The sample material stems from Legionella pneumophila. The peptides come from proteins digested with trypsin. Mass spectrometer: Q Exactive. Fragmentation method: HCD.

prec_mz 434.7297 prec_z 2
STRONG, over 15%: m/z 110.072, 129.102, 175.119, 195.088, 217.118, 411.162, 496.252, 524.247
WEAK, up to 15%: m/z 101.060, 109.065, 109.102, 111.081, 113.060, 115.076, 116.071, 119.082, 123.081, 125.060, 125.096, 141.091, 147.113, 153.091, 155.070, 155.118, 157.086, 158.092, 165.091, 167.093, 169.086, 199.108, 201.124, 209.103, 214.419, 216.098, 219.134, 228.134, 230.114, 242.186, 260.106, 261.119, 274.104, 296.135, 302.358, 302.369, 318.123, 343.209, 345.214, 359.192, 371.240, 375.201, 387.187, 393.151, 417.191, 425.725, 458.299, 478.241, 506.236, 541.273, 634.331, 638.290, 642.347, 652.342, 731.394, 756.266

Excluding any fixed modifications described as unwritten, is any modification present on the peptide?
Nope.

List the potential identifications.
HGTDIKPT
Confidence: firm

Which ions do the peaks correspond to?
y2	217.118
H immonium	110.072
b4	411.162
b5	524.247
b2	195.088
a5	496.252
b6	652.342
b7 2+	375.201
b5-H2O	506.236
y2-H2O	199.108
internal GTD	274.104
b3	296.135
b4-H2O	393.151
b6-H2O	634.331
internal IK	242.186
internal GTDI	387.187
precursor-H2O 2+	425.725
y7	731.394
a2	167.093
y4	458.299
y3	345.214